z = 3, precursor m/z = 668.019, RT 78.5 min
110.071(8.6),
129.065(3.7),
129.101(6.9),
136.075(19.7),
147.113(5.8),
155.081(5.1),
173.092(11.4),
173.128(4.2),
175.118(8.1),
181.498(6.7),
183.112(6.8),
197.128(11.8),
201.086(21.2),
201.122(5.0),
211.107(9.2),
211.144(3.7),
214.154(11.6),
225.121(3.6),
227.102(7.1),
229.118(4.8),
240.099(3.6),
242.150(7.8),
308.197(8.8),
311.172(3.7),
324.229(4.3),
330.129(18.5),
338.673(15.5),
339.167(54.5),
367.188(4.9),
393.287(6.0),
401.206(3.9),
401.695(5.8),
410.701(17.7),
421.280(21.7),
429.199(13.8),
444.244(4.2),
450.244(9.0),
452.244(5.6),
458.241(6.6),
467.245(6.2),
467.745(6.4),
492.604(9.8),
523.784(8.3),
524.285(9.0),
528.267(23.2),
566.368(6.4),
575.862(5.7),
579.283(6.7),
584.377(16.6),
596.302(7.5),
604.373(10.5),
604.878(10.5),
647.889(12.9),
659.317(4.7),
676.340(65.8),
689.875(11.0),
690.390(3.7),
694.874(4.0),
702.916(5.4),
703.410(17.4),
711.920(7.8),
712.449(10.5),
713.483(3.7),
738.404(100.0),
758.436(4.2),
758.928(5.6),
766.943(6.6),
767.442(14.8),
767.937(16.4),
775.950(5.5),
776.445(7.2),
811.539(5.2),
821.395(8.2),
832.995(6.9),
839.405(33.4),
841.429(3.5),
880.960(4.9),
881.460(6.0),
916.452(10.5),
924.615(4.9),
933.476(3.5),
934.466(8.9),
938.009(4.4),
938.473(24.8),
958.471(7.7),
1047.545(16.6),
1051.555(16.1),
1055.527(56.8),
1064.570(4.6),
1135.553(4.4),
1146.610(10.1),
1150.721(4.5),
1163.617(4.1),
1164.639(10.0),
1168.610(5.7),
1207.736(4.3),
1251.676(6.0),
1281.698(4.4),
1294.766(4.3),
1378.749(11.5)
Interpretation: QLASVDHSILVYPEFQR
ID confidence: almost certain, 99%
Also possible: none found
Monoisotopic mass: 2001.0320 Da
Intensity explained: 34%
Cleavages seen: 11 of 16
Protein: DEAD/DEAH box helicase domain-containing protein (TGME49_203220, S8F605)
Protein positions: 147-163
Organism: Toxoplasma gondii
Precursor neutral mass: 2001.035 Da
Residues whose order the peaks leave open: Q1-L2, A3-D6, F15-Q16
Peak identities:
- immonium H, 110.071
- immonium Y, 136.075
- y1, 175.118
- a2, 214.154
- b2-NH3, 225.121
- b2, 242.150
- y5²⁺, 338.673
- b7-H2O²⁺, 367.188
- b8-H2O²⁺, 410.701
- y3, 450.244
- b9-H2O²⁺, 467.245
- b9-H2O²⁺ iso1, 467.745
- b10-H2O²⁺, 523.784
- b10-H2O²⁺ iso1, 524.285
- y4, 579.283
- b6-H2O, 596.302
- y5-NH3, 659.317
- y5, 676.340
- y11²⁺, 694.874
- y6-H2O, 821.395
- y6, 839.405
- b15-H2O²⁺, 841.429
- y15²⁺, 880.960
- y15²⁺ iso1, 881.460
- b9-H2O, 933.476
- b9-NH3, 934.466
- y7, 938.473
- b10-NH3, 1047.545
- y8, 1051.555
- b10, 1064.570
- b11-NH3, 1146.610
- y9, 1164.639
- y10, 1251.676
Looks chimeric with: AEEVVPPLLPPGKWEGER (3+), giving b2 201.086, b3 330.129, b4 429.199, b5 528.267, y8 958.471, y9 1055.527, y10 1168.610, y11 1281.698, y12 1378.749

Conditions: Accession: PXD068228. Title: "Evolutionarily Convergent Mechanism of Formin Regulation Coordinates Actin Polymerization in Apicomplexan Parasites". Taxonomy: Toxoplasma gondii ME49. The study asks how formin 1 (FRM1) in Toxoplasma gondii is positioned at the parasite apex and regulated during the switch from intracellular replication to motility. Proteins bound to beads, likely co-purifying with FRM1, were identified by mass spectrometry; this revealed a complex with a protein methyltransferase. Experimental condition: strain: ME49; extract: in-gel tryptic digest. The enzyme used for digestion was trypsin. Recorded on Orbitrap Eclipse.